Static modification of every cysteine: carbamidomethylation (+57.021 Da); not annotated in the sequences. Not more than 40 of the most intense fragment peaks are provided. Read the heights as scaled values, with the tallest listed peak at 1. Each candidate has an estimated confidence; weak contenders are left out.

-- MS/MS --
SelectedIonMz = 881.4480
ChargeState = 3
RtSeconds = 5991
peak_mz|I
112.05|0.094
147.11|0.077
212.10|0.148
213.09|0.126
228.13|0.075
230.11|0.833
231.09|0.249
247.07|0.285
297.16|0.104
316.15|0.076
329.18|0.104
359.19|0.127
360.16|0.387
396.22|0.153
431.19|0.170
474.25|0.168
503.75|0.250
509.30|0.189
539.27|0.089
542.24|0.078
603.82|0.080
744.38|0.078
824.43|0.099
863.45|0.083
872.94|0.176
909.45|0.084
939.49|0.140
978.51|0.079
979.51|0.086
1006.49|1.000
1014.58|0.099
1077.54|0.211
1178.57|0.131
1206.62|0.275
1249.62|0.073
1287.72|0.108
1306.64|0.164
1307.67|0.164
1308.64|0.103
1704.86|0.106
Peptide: DMLAPAQVLPNSVGATAPYDNAGTLR [90%]
Modified residues: none | Formula: C114H184N32O38S | Explained intensity: 64% | Precursor neutral mass: 2641.322 Da
Fragment annotation:
ion	m/z
y8	909.45
y9	1006.49
y9(2+)	503.75
y10	1077.54
y10(2+)	539.27
y11	1178.57
y12	1249.62
y13	1306.64
b2	247.07
b3	360.16
b4	431.19
b9	939.49
internal PN	212.10
internal QV	228.13
internal GAT	230.11
internal PAQ	297.16
internal VGAT	329.18
internal PAQV	396.22
internal PAQVL	509.30

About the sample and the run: The peptides result from digestion with trypsin. Instrument and fragmentation method: Orbitrap Exploris 480, HCD.